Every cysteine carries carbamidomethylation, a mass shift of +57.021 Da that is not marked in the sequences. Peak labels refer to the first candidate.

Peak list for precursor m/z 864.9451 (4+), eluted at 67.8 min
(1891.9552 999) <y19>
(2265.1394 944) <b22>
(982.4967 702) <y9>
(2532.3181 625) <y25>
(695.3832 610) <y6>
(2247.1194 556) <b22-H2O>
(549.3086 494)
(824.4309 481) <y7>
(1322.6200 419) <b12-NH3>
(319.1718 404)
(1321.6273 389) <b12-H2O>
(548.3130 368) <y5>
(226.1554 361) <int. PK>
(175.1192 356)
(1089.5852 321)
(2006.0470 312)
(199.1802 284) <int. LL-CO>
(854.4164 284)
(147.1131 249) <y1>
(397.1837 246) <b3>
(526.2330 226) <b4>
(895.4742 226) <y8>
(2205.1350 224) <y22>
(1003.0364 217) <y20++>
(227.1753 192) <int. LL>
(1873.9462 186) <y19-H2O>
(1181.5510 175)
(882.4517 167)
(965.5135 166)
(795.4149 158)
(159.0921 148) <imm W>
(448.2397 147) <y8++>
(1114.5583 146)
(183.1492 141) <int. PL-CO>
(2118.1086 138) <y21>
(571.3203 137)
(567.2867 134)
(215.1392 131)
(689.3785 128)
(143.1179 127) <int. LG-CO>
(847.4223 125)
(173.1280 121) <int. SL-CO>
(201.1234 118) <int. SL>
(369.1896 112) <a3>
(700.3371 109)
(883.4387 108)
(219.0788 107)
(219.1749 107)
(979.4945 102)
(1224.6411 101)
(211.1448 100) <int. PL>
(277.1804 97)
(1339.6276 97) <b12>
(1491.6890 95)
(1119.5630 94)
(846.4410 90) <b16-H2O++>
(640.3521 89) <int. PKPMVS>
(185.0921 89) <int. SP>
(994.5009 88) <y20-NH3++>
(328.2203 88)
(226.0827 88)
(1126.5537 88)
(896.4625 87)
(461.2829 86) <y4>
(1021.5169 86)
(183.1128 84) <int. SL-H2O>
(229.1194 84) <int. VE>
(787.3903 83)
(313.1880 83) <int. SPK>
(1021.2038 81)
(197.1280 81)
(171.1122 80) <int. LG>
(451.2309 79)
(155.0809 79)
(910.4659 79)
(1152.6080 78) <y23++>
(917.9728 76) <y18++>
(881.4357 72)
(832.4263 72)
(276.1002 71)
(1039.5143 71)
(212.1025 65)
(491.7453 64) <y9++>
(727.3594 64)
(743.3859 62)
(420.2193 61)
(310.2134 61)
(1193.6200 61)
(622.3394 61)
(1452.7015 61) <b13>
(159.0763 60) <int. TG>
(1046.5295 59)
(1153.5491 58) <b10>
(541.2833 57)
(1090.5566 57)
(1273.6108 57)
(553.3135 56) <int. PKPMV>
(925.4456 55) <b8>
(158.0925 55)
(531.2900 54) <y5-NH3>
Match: [Gln->pyro-Glu]-QWVESSPKPMVSLLGSGRPTGSPLSAEFSGTRK
How sure: 0.99
Modified residues: cyclisation to pyroglutamate on the N-terminus
Chemical formula: C152H242N42O48S
Calculated monoisotopic mass: 3455.7507 Da
Mass error: +0.2 ppm
Intensity explained: 63%
Backbone bonds with an ion: 17 of 32
Protein: Tensin-3 (TNS3, Q68CZ2)
Residues: 948-980
Neutral mass: 3455.751 Da

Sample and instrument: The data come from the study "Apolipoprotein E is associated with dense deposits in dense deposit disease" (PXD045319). The biological source of the sample is Homo sapiens. FFPE kidney sections; glomeruli laser-microdissected, heat-extracted in Tris/zwittergent, reduced (TCEP), alkylated, trypsin/LysC digested; nanoLC C18 80-min gradient, DDA on Orbitrap Exploris 480 or Q Exactive HF. Sample details: material: laser-microdissected glomeruli (FFPE kidney biopsy); clinical group: C3 glomerulonephritis. Protease: trypsin.